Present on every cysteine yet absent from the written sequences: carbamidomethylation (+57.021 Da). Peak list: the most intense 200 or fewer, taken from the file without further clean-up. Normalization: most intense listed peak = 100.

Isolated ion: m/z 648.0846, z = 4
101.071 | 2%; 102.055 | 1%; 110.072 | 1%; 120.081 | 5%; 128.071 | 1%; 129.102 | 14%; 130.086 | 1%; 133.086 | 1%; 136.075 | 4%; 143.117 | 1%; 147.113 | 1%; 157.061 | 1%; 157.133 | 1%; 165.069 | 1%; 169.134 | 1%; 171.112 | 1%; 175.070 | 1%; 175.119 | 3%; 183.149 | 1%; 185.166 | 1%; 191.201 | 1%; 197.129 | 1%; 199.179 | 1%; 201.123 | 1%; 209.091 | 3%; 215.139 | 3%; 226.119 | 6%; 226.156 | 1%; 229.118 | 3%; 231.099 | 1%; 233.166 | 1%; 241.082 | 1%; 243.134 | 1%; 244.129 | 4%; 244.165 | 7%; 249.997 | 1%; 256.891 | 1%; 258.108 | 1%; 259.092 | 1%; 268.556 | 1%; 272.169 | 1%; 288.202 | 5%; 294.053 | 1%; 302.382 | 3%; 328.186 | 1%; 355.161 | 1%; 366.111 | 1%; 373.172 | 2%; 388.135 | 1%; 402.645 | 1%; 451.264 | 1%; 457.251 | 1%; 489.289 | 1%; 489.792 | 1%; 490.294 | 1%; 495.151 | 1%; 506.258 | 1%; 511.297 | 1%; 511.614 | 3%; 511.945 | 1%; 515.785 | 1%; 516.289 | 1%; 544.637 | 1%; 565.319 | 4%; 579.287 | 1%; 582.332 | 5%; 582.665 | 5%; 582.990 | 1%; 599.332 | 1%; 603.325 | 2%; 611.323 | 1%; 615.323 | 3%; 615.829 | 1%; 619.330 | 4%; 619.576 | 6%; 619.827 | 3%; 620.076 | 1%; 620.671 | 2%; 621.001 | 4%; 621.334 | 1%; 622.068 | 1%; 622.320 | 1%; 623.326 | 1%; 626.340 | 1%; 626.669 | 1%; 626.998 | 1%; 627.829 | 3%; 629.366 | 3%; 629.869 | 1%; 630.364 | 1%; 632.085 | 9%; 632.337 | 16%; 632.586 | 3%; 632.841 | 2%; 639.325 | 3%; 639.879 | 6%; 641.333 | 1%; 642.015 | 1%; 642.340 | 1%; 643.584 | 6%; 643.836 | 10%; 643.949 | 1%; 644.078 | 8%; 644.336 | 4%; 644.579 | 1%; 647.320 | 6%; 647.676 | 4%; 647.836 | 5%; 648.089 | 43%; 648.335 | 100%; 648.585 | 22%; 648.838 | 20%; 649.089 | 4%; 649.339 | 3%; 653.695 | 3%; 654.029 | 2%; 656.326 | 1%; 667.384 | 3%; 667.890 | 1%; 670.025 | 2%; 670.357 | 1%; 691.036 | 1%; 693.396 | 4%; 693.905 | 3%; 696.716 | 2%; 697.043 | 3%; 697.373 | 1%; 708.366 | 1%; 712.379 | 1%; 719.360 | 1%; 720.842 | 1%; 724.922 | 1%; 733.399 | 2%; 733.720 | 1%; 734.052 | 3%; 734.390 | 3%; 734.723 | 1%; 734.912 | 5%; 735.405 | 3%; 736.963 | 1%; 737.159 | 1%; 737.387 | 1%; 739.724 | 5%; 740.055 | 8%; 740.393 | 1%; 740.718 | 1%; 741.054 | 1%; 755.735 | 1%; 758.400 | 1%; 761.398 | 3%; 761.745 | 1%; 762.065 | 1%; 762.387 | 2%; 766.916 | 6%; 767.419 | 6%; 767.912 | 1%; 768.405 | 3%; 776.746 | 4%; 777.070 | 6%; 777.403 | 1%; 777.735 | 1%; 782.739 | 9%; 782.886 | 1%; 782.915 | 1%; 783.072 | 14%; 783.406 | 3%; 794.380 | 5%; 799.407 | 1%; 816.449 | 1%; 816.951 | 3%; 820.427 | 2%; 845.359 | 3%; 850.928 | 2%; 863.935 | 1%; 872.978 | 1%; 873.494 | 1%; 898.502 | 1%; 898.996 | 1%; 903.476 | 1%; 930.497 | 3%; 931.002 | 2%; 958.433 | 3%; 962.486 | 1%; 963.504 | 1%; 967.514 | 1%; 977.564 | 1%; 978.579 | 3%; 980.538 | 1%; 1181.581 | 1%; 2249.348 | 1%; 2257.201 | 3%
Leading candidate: DKEEEVDLVM(ox)QKVESLRQELR, 99%
Formula: C108H185N31O40S
Theoretical neutral mass: 2588.3116 Da
Mass error: -0.9 ppm
Protein match: Serine/threonine-protein kinase MRCK alpha (CDC42BPA, Q5VT25)
Neutral mass: 2588.309 Da
Stretches of unproven order: L16-E19
Interpreted peaks:
101.071,Imm-Q
102.055,Imm-E
175.119,y1
226.119,b2-H2O
244.129,b2
272.169,y6^3
288.202,y2
328.186,internal-VDL
355.161,b3-H2O
373.172,b3
388.135,internal-EEE
451.264,y7^2
511.614,y12^3
511.945,y12^3 iso1
515.785,y8^2
544.637,y13^3
565.319,y9^2
582.332,y14^3
582.665,y14^3 iso1
619.330,y20^4
619.576,y20^4 iso1
619.827,y20^4 iso2
620.076,y20^4 iso3
620.671,y15^3
621.001,y15^3 iso1
621.334,y15^3 iso2
629.366,y10^2
629.869,y10^2 iso1
632.085,precursor-CH4SO^4
632.337,precursor-CH4SO^4 iso1
632.586,precursor-CH4SO^4 iso2
632.841,precursor-CH4SO^4 iso3
643.584,precursor-H2O^4
643.836,precursor-NH3^4
648.089,precursor^4
648.335,precursor^4 iso1
648.585,precursor^4 iso2
648.838,precursor^4 iso3
653.695,y16^3
654.029,y16^3 iso1
693.396,y11^2
696.716,y17^3
734.912,y12-CH4SO^2
739.724,y18^3
740.055,y18^3 iso1
740.393,y18^3 iso2
758.400,y12-NH3^2
766.916,y12^2
767.419,y12^2 iso1
782.739,y19^3
783.072,y19^3 iso1
783.406,y19^3 iso2
816.449,y13^2
816.951,y13^2 iso1
845.359,b7
872.978,y14^2
898.502,y15-CH4SO^2
898.996,y15-CH4SO^2 iso1
930.497,y15^2
931.002,y15^2 iso1
958.433,b8

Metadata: organism=Homo sapiens. Sample details: material: cultured breast cancer cells. The peptides result from digestion with trypsin. These are HCD spectra.